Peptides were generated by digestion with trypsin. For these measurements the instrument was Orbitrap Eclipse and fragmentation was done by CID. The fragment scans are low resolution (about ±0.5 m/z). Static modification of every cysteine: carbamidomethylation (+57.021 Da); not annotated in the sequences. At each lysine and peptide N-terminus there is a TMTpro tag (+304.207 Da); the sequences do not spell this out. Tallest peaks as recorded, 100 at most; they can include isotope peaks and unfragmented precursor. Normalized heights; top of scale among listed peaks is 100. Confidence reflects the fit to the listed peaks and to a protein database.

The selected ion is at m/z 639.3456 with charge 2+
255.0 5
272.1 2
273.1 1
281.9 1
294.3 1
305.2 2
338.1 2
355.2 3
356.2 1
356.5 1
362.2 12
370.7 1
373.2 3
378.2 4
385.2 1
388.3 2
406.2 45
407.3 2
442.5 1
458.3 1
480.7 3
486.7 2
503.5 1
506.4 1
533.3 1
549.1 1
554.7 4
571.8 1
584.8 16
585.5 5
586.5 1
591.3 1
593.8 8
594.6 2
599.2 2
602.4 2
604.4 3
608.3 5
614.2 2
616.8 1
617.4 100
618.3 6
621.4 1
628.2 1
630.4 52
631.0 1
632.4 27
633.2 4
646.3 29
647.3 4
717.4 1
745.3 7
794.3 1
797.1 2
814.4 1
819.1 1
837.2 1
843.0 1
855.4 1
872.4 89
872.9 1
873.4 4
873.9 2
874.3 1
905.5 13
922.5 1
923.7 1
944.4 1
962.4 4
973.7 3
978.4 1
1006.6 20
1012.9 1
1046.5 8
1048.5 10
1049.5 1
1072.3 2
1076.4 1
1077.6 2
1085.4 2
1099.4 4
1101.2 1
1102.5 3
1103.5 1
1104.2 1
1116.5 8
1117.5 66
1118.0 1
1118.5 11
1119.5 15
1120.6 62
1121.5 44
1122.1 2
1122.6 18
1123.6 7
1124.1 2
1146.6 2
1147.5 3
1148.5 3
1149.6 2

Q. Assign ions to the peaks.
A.
- 355.2: y3-H2O
- 373.2: y3
- 378.2: a1
- 406.2: b1
- 407.3: b1 13C
- 604.4: a3
- 630.4: p-H2O 2+
- 632.4: b3
- 646.3: y5
- 647.3: y5 13C
- 745.3: b4
- 872.4: y7
- 905.5: b5
- 1006.6: b6

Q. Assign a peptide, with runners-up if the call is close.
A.
* TPEICTPR: 0.99

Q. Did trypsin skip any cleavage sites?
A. Missed sites: 0.

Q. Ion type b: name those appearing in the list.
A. b1, b3, b4, b5 and b6.

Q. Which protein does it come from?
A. N-acetylneuraminate synthase (KY5_4998, A0A291QES1), residues 65 to 72; the same sequence is also encoded elsewhere (other genes: 1).